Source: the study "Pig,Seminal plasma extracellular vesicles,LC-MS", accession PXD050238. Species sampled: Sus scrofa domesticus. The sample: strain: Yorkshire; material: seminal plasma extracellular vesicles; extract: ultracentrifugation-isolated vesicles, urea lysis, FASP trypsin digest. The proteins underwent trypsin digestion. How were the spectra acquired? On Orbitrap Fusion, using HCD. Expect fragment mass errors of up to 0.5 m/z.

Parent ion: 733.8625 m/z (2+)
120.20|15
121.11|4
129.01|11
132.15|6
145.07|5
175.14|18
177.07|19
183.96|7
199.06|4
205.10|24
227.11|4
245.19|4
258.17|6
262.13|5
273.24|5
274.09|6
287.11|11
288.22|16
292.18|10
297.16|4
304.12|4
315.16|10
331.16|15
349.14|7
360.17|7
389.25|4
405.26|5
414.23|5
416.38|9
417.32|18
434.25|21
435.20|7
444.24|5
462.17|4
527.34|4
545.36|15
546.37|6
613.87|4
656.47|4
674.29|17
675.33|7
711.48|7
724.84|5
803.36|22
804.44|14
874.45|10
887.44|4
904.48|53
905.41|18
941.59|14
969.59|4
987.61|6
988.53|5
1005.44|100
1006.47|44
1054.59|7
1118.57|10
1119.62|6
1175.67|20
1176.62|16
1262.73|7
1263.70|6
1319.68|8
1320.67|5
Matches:
  FGSGLTTEEQEIR | firm
Modifications: none | Chemical formula: C62H99N17O24 | Precursor mass error: +3.8 ppm | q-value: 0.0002
Peaks accounted for: 175.14 -> y1 | 288.22 -> y2 | 417.32 -> y3 | 545.36 -> y4 | 674.29 -> y5 | 803.36 -> y6 | 904.48 -> y7 | 1005.44 -> y8 | 1118.57 -> y9 | 1175.67 -> y10 | 1262.73 -> y11 | 1319.68 -> y12 | 205.10 -> b2 | 292.18 -> b3 | 349.14 -> b4 | 462.17 -> b5 | 527.34 -> y4-H2O | 887.44 -> y7-NH3 | 987.61 -> y8-H2O | 274.09 -> b3-H2O | 331.16 -> b4-H2O | 444.24 -> b5-H2O | 177.07 -> a2 | 434.25 -> a5 | 724.84 -> precursor-H2O++ | 546.37 -> y4 iso1 | 675.33 -> y5 iso1 | 804.44 -> y6 iso1 | 905.41 -> y7 iso1 | 1006.47 -> y8 iso1 | 1119.62 -> y9 iso1 | 1176.62 -> y10 iso1 | 1263.70 -> y11 iso1 | 1320.67 -> y12 iso1